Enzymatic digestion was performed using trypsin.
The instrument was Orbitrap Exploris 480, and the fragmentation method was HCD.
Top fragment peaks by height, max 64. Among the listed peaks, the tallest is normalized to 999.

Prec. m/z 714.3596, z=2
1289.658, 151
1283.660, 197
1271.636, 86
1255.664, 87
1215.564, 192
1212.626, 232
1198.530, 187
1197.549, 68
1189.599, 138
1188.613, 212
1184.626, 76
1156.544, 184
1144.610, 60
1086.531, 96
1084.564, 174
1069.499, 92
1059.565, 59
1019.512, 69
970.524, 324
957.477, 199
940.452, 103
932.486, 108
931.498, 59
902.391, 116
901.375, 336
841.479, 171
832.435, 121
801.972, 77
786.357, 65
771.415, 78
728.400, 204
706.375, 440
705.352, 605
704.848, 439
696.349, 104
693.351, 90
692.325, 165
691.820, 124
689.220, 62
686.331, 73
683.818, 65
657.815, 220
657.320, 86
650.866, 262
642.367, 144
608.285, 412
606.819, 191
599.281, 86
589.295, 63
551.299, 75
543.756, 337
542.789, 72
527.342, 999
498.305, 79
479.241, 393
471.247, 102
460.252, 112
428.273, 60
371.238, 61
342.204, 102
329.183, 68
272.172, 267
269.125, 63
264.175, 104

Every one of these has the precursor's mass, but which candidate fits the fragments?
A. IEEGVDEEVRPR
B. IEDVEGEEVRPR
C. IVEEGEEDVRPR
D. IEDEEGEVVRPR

C: IVEEGEEDVRPR. Ion types: b and y; matched: 6 for A, 6 for B, 18 for C and 6 for D.

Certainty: firm
Assignments: 272.172: y2 +PR, 428.273: y3 +R, 527.342: y4 +V, 642.367: y5 +D, 771.415: y6 +E, 957.477: y8 +GE, 479.241: y8 2+, 1086.531: y9 +E, 543.756: y9 2+, 1215.564: y10 +E, 608.285: y10 2+, 657.815: y11 2+ +V, 342.204: b3 +IVE, 471.247: b4 +E, 657.320: b6 +GE, 786.357: b7 +E, 901.375: b8 +D, 1156.544: b10 +VR, 940.452: y8-NH3, 1069.499: y9-NH3, 1197.549: y10-H2O, 1198.530: y10-NH3, 599.281: y10-H2O 2+, 705.352: precursor-H2O 2+